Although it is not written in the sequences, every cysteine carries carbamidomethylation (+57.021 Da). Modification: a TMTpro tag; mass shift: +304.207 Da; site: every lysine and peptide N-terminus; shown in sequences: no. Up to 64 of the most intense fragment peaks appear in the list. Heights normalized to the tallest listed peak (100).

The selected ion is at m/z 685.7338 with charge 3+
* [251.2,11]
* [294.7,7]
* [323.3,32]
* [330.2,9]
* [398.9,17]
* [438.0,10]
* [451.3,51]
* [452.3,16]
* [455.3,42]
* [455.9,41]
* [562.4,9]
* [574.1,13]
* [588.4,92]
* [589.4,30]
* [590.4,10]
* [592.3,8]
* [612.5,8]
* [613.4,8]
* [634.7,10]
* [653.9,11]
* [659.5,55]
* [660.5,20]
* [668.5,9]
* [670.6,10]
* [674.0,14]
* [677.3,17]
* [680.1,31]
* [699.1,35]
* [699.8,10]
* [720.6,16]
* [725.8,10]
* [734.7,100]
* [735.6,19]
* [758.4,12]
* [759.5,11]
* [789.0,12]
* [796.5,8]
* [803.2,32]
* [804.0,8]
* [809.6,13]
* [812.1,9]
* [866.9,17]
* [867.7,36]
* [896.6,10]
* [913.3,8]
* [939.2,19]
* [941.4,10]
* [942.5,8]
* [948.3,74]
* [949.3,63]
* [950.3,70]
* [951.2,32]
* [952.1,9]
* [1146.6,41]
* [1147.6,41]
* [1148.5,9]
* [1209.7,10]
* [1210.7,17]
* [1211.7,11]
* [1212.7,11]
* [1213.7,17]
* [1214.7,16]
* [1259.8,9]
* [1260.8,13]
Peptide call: PGALSTLSDLHAHK, probability 0.80
Ion assignments: y2^2+ 294.7, y3^2+ 330.2, y4^2+ 398.9, y1 451.3, y1 isotope 452.3, y5^2+ 455.3, b9^2+ 574.1, y2 588.4, y2 isotope 589.4, y3 659.5, y3 isotope 660.5, parent-H2O^3+ 680.1, b11^2+ 699.1, b12^2+ 734.7, y4 796.5, b13^2+ 803.2, b9 1146.6, b10 1259.8

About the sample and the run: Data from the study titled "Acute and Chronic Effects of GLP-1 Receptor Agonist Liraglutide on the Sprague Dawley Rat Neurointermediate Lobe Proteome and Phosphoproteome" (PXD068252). organism=Rattus norvegicus. The sample: material: neurointermediate lobe of pituitary; strain: Sprague Dawley; fraction: 10. Proteins were proteolysed with trypsin. Measured on Orbitrap Fusion Lumos (CID). Expect fragment mass errors of up to 0.5 m/z.